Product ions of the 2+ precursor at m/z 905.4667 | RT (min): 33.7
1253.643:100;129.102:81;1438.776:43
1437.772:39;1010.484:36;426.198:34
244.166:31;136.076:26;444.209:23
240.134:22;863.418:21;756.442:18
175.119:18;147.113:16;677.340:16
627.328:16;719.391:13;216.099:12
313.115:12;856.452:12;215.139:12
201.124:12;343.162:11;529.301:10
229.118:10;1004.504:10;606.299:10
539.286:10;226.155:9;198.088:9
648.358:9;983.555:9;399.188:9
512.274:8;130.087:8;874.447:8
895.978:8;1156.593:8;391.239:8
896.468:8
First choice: LDNTLPSNVHAAWFPK (prob. 99%)
Elemental formula: C84H124N22O23; Calculated mass: 1808.9210 Da; Mass error: -1.2 ppm; Share of listed intensity explained: 60%; Bond coverage: 11 of 15; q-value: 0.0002; Protein: F5/8 type C domain-containing protein (PMEA_00001637, A0AAU9WC68); Protein positions: 996-1011; Order taken from the database: L1-D2, S7-V9, A12-W13
Labelled peaks: y1-H2O = 129.102, y1-NH3 = 130.087, y1 = 147.113, int(NT-H2O) = 198.088, a2 = 201.124, int(TL) = 215.139, int(NT) = 216.099, y2-H2O = 226.155, b2 = 229.118, y2 = 244.166, b3 = 343.162, y3 = 391.239, b4-H2O = 426.198, b4 = 444.209, b5-H2O = 539.286, int(PSNVHA) = 606.299, y11++ = 627.328, y5 = 648.358, y6 = 719.391, y7 = 856.452, precursor-H2O++ = 896.468, y10 = 1156.593, y11 = 1253.643

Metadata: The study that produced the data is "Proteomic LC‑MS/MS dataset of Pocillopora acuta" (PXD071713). The biological material was derived from Pocillopora acuta. The sample: material: whole larvae (pool of 10); time: stage 4 settler. Proteins were subjected to digestion with trypsin. Note that the data were acquired on Q Exactive HF with HCD fragmentation.